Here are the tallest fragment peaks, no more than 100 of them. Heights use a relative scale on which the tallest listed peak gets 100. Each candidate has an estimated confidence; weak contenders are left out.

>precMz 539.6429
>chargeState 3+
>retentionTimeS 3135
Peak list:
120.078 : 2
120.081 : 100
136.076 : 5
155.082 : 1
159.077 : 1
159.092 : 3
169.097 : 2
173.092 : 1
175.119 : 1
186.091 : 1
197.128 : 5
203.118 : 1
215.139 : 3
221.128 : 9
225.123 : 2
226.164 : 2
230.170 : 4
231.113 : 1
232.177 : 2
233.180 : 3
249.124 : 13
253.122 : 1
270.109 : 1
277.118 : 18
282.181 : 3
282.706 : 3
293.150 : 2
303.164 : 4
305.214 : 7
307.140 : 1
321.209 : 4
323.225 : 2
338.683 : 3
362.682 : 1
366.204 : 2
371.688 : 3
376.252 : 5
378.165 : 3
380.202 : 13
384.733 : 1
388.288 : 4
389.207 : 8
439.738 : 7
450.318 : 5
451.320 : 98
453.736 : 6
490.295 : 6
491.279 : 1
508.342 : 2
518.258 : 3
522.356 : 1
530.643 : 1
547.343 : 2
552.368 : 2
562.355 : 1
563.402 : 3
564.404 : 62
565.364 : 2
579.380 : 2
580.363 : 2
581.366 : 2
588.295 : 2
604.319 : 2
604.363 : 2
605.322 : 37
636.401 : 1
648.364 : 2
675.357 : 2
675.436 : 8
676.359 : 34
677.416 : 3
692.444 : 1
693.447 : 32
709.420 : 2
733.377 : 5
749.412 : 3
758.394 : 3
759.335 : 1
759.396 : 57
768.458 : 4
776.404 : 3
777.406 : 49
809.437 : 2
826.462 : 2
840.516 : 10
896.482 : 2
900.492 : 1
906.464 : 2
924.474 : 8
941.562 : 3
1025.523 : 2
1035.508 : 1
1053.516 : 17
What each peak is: 120.081 is Imm-F, 451.320 is y1, 564.404 is y2, 759.396 is b5-H2O, 777.406 is b5, 605.322 is b3, 676.359 is b4, 693.447 is y3, 277.118 is internal FE, 1053.516 is b7, 249.124 is internal TF, 840.516 is y4, 221.128 is internal TF-CO, 924.474 is b6, 675.436 is y3-H2O, 305.214 is tag ion, 490.295 is b2, 376.252 is b1, 378.165 is internal TFE, 749.412 is a5, 282.706 is y2^2+, 941.562 is y5, 906.464 is b6-H2O, 648.364 is a4, 1025.523 is a7, 226.164 is y1^2+, 896.482 is a6, 588.295 is b3-NH3, 155.082 is internal AT-H2O, 231.113 is internal TF-H2O, 173.092 is internal AT, 1035.508 is b7-H2O
Best candidate: (tmtpro)-ANDATFEIK(tmtpro) (99%)
Mods: a TMTpro tag on the N-terminus and a TMTpro tag on K9; Source protein: Pyruvate dehydrogenase E1 component subunit alpha, somatic form, mitochondrial (Pdha1, P35486); Protein's organism: Mus musculus; Observed mass: 1615.907 Da

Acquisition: Source species: Mus musculus. Experimental condition: extract: streptavidin-enriched biotinylated proteins; fraction: fraction 5. Protein digestion was performed with trypsin. MS/MS fragmentation: HCD.